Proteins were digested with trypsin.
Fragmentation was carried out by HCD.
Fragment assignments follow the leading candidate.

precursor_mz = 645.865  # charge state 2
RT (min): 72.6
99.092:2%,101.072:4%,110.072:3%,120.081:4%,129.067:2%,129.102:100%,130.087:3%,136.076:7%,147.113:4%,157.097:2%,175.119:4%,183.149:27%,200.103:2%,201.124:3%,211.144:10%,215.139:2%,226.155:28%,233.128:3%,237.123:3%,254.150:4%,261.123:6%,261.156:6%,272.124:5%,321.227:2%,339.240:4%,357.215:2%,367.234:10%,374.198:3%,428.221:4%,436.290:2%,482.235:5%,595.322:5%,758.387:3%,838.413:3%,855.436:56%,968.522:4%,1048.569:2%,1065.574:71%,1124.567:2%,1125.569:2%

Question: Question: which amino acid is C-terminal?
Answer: Arginine, symbol R.

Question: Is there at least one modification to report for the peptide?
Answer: The answer is no.

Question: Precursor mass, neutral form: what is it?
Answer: Applying (m/z − 1.00728) × 2 yields 1289.715 Da.

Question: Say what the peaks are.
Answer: 136.076 is immonium Y, 175.119 is y1, 183.149 is PI-CO internal, 211.144 is PI internal, 226.155 is b2, 233.128 is PY-CO internal, 261.123 is PY internal, 339.240 is KPI internal, 428.221 is y7++, 436.290 is b4, 482.235 is y4, 595.322 is y5, 758.387 is y6, 838.413 is y7-NH3, 855.436 is y7, 968.522 is y8, 1065.574 is y9

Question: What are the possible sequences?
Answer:
  PKPIPYIYGSR	99%

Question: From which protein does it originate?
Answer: Glucose-6-phosphate 1-dehydrogenase (G6PD, P11413), residues 477 to 487.